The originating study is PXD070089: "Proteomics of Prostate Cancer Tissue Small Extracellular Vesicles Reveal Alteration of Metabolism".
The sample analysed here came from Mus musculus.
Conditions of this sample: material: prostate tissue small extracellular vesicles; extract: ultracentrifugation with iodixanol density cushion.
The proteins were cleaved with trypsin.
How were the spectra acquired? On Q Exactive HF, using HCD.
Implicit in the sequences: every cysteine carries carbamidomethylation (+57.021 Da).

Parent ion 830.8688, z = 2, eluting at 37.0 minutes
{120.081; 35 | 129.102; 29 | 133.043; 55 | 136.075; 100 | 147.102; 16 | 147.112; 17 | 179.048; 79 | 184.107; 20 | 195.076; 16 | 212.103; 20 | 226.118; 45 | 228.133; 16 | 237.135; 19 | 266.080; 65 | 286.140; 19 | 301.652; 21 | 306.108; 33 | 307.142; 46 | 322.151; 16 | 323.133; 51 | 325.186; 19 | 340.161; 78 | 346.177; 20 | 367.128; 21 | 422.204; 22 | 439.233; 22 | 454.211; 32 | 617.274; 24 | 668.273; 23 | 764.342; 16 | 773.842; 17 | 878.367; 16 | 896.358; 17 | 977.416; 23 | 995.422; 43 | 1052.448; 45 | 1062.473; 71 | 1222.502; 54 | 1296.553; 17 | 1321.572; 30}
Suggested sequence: NPQVCPSNFYFCK
Certainty: confident
Modified residues: only the fixed ones
Molecular formula: C74H105N19O21S2
Precursor error: +3.4 ppm
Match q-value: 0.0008
From protein: Lymphocyte antigen 6D (Ly6d, P35459)
Taxon: Mus musculus
Observed mass: 1659.723 Da
Residues whose order the peaks leave open: P6-N8
Interpreted peaks:
| m/z | ion |
|---|---|
| 120.081 | imm F |
| 129.102 | y1-H2O+ |
| 133.043 | imm C(cam) |
| 136.075 | imm Y |
| 147.112 | y1+ |
| 184.107 | a2+ |
| 195.076 | b2-NH3+ |
| 212.103 | b2+ |
| 226.118 | internal PQ |
| 228.133 | internal QV |
| 307.142 | y2+ |
| 322.151 | b3-H2O+ |
| 323.133 | b3-NH3+ |
| 325.186 | internal PQV |
| 340.161 | b3+ |
| 422.204 | b4-NH3+ |
| 439.233 | b4+ |
| 454.211 | y3+ |
| 617.274 | y4+ |
| 764.342 | y5+ |
| 773.842 | y12++ |
| 1062.473 | y8+ |
| 1222.502 | y9+ |
| 1321.572 | y10+ |